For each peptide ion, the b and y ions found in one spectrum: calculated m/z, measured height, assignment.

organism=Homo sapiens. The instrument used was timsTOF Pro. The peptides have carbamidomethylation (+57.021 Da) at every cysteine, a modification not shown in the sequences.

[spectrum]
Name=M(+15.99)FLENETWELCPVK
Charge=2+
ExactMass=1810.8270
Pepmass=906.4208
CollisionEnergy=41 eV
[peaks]
Mz = 503.265; height = 78; ion = y(4)
Mz = 537.238; height = 81; ion = b(4)
Mz = 616.349; height = 81; ion = y(5)
Mz = 745.391; height = 87; ion = y(6)
Mz = 780.323; height = 72; ion = b(6)
Mz = 931.471; height = 100; ion = y(7)

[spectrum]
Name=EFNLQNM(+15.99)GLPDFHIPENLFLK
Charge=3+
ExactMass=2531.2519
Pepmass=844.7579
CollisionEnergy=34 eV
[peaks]
Mz = 391.161; height = 34; ion = b(3)
Mz = 555.819; height = 77; ion = y(9)^2+
Mz = 629.353; height = 51; ion = y(10)^2+
Mz = 735.393; height = 62; ion = y(12)^2+
Mz = 820.446; height = 76; ion = y(14)^2+
Mz = 836.893; height = 45; ion = b(14)^2+
Mz = 860.488; height = 100; ion = y(7)
Mz = 950.985; height = 53; ion = y(16)^2+
Mz = 973.572; height = 40; ion = y(8)
Mz = 1015.014; height = 52; ion = y(17)^2+
Mz = 1071.556; height = 43; ion = y(18)^2+
Mz = 1128.578; height = 25; ion = y(19)^2+

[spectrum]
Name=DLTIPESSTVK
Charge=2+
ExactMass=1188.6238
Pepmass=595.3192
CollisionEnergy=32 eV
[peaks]
Mz = 330.166; height = 79; ion = b(3)
Mz = 443.250; height = 43; ion = b(4)
Mz = 521.293; height = 54; ion = y(5)
Mz = 747.388; height = 100; ion = y(7)
Mz = 756.377; height = 23; ion = b(7)
Mz = 860.472; height = 10; ion = y(8)
Mz = 961.520; height = 27; ion = y(9)

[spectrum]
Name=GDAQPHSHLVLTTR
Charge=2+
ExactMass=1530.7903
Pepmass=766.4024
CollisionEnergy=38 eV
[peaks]
Mz = 490.298; height = 91; ion = y(4)
Mz = 589.367; height = 30; ion = y(5)
Mz = 606.263; height = 57; ion = b(6)
Mz = 693.295; height = 83; ion = b(7)
Mz = 926.542; height = 100; ion = y(8)
Mz = 943.438; height = 84; ion = b(9)
Mz = 1063.601; height = 70; ion = y(9)
Mz = 1155.591; height = 12; ion = b(11)
Mz = 1160.653; height = 63; ion = y(10)

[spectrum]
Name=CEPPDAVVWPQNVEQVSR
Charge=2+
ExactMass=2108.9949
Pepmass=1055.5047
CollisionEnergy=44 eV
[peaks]
Mz = 618.321; height = 75; ion = y(5)
Mz = 717.389; height = 85; ion = y(6)
Mz = 769.319; height = 100; ion = b(7)
Mz = 868.387; height = 54; ion = b(8)
Mz = 1054.466; height = 40; ion = b(9)
Mz = 1056.543; height = 62; ion = y(9)
Mz = 1242.623; height = 34; ion = y(10)
Mz = 1279.578; height = 26; ion = b(11)
Mz = 1341.691; height = 70; ion = y(11)
Mz = 1511.797; height = 86; ion = y(13)

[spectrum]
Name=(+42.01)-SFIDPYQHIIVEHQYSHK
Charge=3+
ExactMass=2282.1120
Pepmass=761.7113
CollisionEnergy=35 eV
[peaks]
Mz = 371.204; height = 100; ion = y(3)
Mz = 662.326; height = 79; ion = y(5)
Mz = 695.865; height = 77; ion = y(11)^2+
Mz = 765.345; height = 69; ion = b(6)
Mz = 841.426; height = 98; ion = y(13)^2+
Mz = 889.952; height = 96; ion = y(14)^2+
Mz = 928.427; height = 33; ion = y(7)
Mz = 1004.008; height = 59; ion = y(16)^2+
Mz = 1077.542; height = 63; ion = y(17)^2+

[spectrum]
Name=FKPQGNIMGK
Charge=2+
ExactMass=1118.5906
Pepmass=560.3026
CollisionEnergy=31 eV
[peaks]
Mz = 276.171; height = 37; ion = b(2)
Mz = 335.175; height = 28; ion = y(3)
Mz = 448.259; height = 18; ion = y(4)
Mz = 562.302; height = 16; ion = y(5)
Mz = 619.323; height = 27; ion = y(6)
Mz = 672.346; height = 11; ion = b(6)
Mz = 747.382; height = 20; ion = y(7)
Mz = 785.430; height = 13; ion = b(7)
Mz = 844.435; height = 100; ion = y(8)
Mz = 916.471; height = 10; ion = b(8)
Mz = 973.492; height = 10; ion = b(9)

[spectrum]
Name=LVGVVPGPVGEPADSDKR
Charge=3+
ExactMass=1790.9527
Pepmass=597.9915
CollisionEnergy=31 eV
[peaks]
Mz = 270.181; height = 30; ion = b(3)
Mz = 346.172; height = 52; ion = y(6)^2+
Mz = 369.250; height = 63; ion = b(4)
Mz = 394.698; height = 38; ion = y(7)^2+
Mz = 468.318; height = 32; ion = b(5)
Mz = 487.731; height = 4; ion = y(9)^2+
Mz = 505.273; height = 50; ion = y(4)
Mz = 537.265; height = 27; ion = y(10)^2+
Mz = 585.791; height = 31; ion = y(11)^2+
Mz = 614.302; height = 43; ion = y(12)^2+
Mz = 620.300; height = 28; ion = y(5)
Mz = 622.392; height = 27; ion = b(7)
Mz = 662.828; height = 100; ion = y(13)^2+
Mz = 691.337; height = 17; ion = y(6)
Mz = 712.362; height = 3; ion = y(14)^2+
Mz = 788.390; height = 43; ion = y(7)
Mz = 790.407; height = 21; ion = y(16)^2+
Mz = 818.513; height = 29; ion = b(9)
Mz = 875.535; height = 34; ion = b(10)
Mz = 917.432; height = 14; ion = y(8)
Mz = 974.454; height = 26; ion = y(9)
Mz = 1004.578; height = 26; ion = b(11)
Mz = 1073.522; height = 23; ion = y(10)
Mz = 1101.630; height = 16; ion = b(12)
Mz = 1170.575; height = 3; ion = y(11)
Mz = 1227.596; height = 17; ion = y(12)
Mz = 1324.649; height = 6; ion = y(13)

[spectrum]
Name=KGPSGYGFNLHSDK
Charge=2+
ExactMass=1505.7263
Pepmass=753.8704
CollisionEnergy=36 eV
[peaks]
Mz = 349.172; height = 80; ion = y(3)
Mz = 599.315; height = 68; ion = y(5)
Mz = 908.426; height = 9; ion = b(9)
Mz = 917.448; height = 81; ion = y(8)
Mz = 1021.510; height = 100; ion = b(10)
Mz = 1080.511; height = 58; ion = y(9)
Mz = 1137.532; height = 62; ion = y(10)
Mz = 1224.564; height = 51; ion = y(11)

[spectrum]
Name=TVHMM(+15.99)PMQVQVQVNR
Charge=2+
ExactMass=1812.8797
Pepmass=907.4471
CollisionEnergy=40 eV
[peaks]
Mz = 289.162; height = 73; ion = y(2)
Mz = 469.223; height = 100; ion = b(4)
Mz = 516.289; height = 97; ion = y(4)
Mz = 616.258; height = 58; ion = b(5)
Mz = 743.416; height = 51; ion = y(6)
Mz = 842.484; height = 53; ion = y(7)
Mz = 970.543; height = 10; ion = y(8)
Mz = 972.410; height = 72; ion = b(8)
Mz = 1198.636; height = 73; ion = y(10)
Mz = 1476.712; height = 100; ion = y(12)

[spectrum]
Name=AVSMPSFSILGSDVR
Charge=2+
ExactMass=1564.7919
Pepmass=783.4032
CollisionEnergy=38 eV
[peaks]
Mz = 258.145; height = 67; ion = b(3)
Mz = 533.268; height = 90; ion = y(5)
Mz = 646.352; height = 100; ion = y(6)
Mz = 720.339; height = 65; ion = b(7)
Mz = 759.436; height = 96; ion = y(7)
Mz = 846.468; height = 55; ion = y(8)
Mz = 993.536; height = 77; ion = y(9)
Mz = 1080.568; height = 62; ion = y(10)
Mz = 1177.592; height = 10; ion = b(12)
Mz = 1177.621; height = 50; ion = y(11)
Mz = 1395.694; height = 39; ion = y(13)

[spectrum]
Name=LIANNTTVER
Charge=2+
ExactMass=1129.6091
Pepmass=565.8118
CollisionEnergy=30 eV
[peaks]
Mz = 304.162; height = 33; ion = y(2)
Mz = 403.230; height = 51; ion = y(3)
Mz = 412.255; height = 32; ion = b(4)
Mz = 504.278; height = 48; ion = y(4)
Mz = 605.325; height = 43; ion = y(5)
Mz = 627.346; height = 35; ion = b(6)
Mz = 719.368; height = 42; ion = y(6)
Mz = 827.462; height = 12; ion = b(8)
Mz = 833.411; height = 37; ion = y(7)
Mz = 904.448; height = 100; ion = y(8)
Mz = 1017.532; height = 35; ion = y(9)

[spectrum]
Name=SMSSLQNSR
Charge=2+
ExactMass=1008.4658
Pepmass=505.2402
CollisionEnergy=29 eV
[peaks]
Mz = 376.194; height = 62; ion = y(3)
Mz = 504.252; height = 50; ion = y(4)
Mz = 617.337; height = 82; ion = y(5)
Mz = 704.369; height = 100; ion = y(6)
Mz = 748.329; height = 77; ion = b(7)
Mz = 791.401; height = 83; ion = y(7)
Mz = 922.441; height = 51; ion = y(8)

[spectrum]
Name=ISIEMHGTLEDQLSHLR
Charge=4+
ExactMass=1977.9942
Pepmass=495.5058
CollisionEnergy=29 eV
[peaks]
Mz = 256.651; height = 30; ion = y(4)^2+
Mz = 425.262; height = 18; ion = y(3)
Mz = 434.735; height = 23; ion = y(7)^2+
Mz = 512.294; height = 100; ion = y(4)
Mz = 556.276; height = 28; ion = b(10)^2+
Mz = 625.378; height = 28; ion = y(5)
Mz = 703.363; height = 56; ion = y(12)^2+
Mz = 711.349; height = 19; ion = b(6)
Mz = 753.437; height = 19; ion = y(6)
Mz = 768.883; height = 51; ion = y(13)^2+
Mz = 833.404; height = 27; ion = y(14)^2+
Mz = 868.464; height = 23; ion = y(7)
Mz = 869.419; height = 15; ion = b(8)
Mz = 997.506; height = 15; ion = y(8)
Mz = 1110.590; height = 8; ion = y(9)
Mz = 1211.638; height = 24; ion = y(10)
Mz = 1268.659; height = 19; ion = y(11)